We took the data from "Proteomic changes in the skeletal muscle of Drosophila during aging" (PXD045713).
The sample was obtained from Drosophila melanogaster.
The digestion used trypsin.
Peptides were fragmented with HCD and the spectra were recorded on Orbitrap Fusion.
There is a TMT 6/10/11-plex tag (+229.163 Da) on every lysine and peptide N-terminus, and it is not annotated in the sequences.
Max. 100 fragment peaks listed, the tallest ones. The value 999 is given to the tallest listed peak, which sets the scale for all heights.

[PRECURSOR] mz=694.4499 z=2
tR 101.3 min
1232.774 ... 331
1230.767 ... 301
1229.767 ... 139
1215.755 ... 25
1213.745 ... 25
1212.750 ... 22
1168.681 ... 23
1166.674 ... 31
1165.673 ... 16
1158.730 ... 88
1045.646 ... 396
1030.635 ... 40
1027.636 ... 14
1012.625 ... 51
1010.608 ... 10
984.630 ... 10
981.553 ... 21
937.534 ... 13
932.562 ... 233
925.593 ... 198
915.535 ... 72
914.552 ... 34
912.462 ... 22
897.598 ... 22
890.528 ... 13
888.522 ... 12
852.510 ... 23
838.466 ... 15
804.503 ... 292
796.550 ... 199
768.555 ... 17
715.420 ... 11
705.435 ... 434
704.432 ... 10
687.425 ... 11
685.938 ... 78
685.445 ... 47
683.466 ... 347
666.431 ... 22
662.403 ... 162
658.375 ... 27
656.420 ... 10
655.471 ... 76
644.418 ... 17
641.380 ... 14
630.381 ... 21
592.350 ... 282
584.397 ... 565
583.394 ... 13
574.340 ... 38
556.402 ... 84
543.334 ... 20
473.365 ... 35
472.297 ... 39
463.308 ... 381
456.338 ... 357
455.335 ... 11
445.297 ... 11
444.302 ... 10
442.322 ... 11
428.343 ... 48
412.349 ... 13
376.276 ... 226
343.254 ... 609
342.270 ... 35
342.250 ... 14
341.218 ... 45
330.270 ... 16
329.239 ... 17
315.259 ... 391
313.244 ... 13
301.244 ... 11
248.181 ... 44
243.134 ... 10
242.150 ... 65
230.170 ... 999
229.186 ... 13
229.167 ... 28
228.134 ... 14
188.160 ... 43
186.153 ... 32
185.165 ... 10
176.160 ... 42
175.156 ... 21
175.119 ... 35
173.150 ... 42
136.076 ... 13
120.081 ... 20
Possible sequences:
#1 ILQVLESK (confidence 99%)
Calculated mass: 1386.8852 Da
Mass error: +0.0 ppm
Share of listed intensity explained: 76%
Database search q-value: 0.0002
Protein's organism: Drosophila melanogaster
Measured neutral mass: 1386.885 Da
Interpreted peaks: internal-QV at 228.134 | cleaved tag at 230.170 | internal-LQ at 242.150 | internal-LE at 243.134 | a1 at 315.259 | internal-LQV at 341.218 | b1 at 343.254 | y1 at 376.276 | a2 at 428.343 | y2-H2O at 445.297 | b2 at 456.338 | y2 at 463.308 | a3 at 556.402 | y3-H2O at 574.340 | b3 at 584.397 | y3 at 592.350 | a4 at 655.471 | b4 at 683.466 | parent-H2O++ at 685.445 | parent-NH3++ at 685.938 | y4-H2O at 687.425 | y4 at 705.435 | a5 at 768.555 | b5 at 796.550 | y5 at 804.503 | a6 at 897.598 | y6-H2O at 914.552 | y6-NH3 at 915.535 | b6 at 925.593 | y6 at 932.562 | a7 at 984.630 | b7 at 1012.625 | y7-H2O at 1027.636 | y7 at 1045.646